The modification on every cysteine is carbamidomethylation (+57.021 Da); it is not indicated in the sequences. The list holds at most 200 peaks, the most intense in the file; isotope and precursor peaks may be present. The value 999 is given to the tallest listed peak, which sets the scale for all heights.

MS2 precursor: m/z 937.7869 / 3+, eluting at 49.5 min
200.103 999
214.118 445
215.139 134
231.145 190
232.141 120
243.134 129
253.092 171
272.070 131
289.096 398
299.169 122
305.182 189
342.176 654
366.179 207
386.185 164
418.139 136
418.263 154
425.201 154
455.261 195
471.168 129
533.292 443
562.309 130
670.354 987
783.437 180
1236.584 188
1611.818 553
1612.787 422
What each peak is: y3 = 305.18 | y4 = 418.26 | y5 = 533.29 | y6 = 670.35 | y7 = 783.44 | y14 = 1611.82 | b2 = 214.12 | b3 = 342.18 | b4 = 455.26 | int(AQ) = 200.10 | int(IT) = 215.14 | int(LE) = 243.13 | int(HD) = 253.09 | int(QC) = 289.10 | int(IHD) = 366.18 | int(PCK) = 386.19 | int(CQE) = 418.14
Hits:
1) [+43.0058]-VAQLEAQCQEPCKDTVQIHDITGK, outside chance
Precursor neutral mass: 2810.339 Da

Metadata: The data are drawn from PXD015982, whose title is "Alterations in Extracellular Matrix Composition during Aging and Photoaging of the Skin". Derived from Homo sapiens. Sample conditions: material: skin, hip; extract: cellular fraction (NaCl/CHAPS). Peptides were generated by digestion with trypsin. Data acquired on LTQ Orbitrap Velos.